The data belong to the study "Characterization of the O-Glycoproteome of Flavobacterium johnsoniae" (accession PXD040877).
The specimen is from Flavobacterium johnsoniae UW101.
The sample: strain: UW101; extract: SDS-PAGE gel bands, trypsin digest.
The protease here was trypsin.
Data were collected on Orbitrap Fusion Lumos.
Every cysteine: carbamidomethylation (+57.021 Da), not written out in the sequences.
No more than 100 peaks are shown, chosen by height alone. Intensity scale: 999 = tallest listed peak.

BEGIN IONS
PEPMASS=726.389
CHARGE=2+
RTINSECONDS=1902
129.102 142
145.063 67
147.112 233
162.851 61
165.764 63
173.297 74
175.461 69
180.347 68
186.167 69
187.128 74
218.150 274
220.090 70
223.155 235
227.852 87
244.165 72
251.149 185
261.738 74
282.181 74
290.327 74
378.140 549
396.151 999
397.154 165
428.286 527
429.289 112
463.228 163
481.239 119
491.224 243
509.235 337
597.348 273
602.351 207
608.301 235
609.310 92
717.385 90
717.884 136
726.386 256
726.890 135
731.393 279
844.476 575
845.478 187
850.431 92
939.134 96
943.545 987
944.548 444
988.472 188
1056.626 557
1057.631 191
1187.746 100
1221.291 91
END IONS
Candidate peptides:
- EEHIVLESSPLAK (99%)
Modifications: none; Elemental formula: C64H106N16O22; Calculated mass: 1450.7668 Da; Intensity explained: 85%; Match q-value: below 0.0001; Measured neutral mass: 1450.763 Da; Residues the ladder does not order: P10-L11
Marked peaks:
m/z 147.112: y1
m/z 218.150: y2
m/z 428.286: y4
m/z 602.351: y6
m/z 731.393: y7
m/z 844.476: y8
m/z 943.545: y9
m/z 1056.626: y10
m/z 597.348: y11(2+)
m/z 396.151: b3
m/z 509.235: b4
m/z 608.301: b5
m/z 850.431: b7
m/z 129.102: y1-18
m/z 378.140: b3-18
m/z 491.224: b4-18
m/z 481.239: a4
m/z 717.385: precursor-18(2+)
m/z 726.386: precursor(2+)
m/z 223.155: internal HI-28
m/z 251.149: internal HI
m/z 282.181: internal PLA
m/z 397.154: b3+i
m/z 429.289: y4+i
m/z 609.310: b5+i
m/z 717.884: precursor-18(2+)+i
m/z 726.890: precursor(2+)+i
m/z 845.478: y8+i
m/z 944.548: y9+i
m/z 1057.631: y10+i